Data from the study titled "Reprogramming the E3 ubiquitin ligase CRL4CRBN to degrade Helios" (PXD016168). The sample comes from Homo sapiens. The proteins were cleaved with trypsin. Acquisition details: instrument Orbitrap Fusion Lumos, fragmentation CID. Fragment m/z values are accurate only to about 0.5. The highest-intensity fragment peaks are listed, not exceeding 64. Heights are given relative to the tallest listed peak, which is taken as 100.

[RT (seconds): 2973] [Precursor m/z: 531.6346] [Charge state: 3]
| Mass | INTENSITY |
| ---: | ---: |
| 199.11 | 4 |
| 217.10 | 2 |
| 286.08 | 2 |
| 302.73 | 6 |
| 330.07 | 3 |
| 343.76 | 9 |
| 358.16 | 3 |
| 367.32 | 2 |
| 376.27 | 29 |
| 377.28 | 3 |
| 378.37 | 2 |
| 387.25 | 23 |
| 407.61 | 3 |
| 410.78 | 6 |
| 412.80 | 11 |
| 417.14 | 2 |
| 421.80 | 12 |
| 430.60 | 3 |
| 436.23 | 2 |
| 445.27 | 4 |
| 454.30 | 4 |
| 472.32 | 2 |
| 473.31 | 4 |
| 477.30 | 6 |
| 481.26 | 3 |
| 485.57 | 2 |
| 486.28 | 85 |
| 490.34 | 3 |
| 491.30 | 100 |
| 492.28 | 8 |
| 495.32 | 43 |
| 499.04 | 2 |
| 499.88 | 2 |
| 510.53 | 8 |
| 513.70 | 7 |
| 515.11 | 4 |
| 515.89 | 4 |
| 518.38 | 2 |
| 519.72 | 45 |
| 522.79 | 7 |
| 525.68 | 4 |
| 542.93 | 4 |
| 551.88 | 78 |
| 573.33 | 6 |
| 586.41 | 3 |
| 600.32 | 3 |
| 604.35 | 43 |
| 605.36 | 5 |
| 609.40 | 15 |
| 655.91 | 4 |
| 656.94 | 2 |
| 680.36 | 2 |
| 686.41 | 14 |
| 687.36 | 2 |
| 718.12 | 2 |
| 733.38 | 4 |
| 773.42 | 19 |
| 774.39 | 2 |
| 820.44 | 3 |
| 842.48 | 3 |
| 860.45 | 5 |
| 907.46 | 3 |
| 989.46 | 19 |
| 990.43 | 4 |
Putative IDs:
1. (tmt)-SQQLSSELDK(tmt) 0.99
Mods: a TMT 6/10/11-plex tag on the N-terminus and a TMT 6/10/11-plex tag on K10; Elemental formula: C62[13C]8H119N15[15N]2O24; Theoretical neutral mass: 1591.8823 Da; Precursor error: -0.2 ppm; Intensity explained: 79%; Cleavages seen: 8 of 9; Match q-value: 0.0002; Protein match: Protein Daple (CCDC88C, Q9P219); Organism: Homo sapiens
Peaks accounted for: y2 at 491.30, b7-H2O++ at 486.28, b8++ at 551.88, b7++ at 495.32, y3 at 604.35, y1 at 376.27, b5++ at 387.25, b7 at 989.46, b5 at 773.42, b9++ at 609.40, b4 at 686.41, b6-H2O++ at 421.80, b4++ at 343.76, y2 isotope at 492.28, y3++ at 302.73, b3 at 573.33, y5++ at 410.78, b6 at 860.45, y3 isotope at 605.36, y2-H2O at 473.31, b7 isotope at 990.43, y4 at 733.38, b2 at 445.27, y6++ at 454.30, b9-H2O++ at 600.32, y3-H2O at 586.41, y5 at 820.44, b6-H2O at 842.48, y6 at 907.46, y1 isotope at 377.28, b5 isotope at 774.39, b4 isotope at 687.36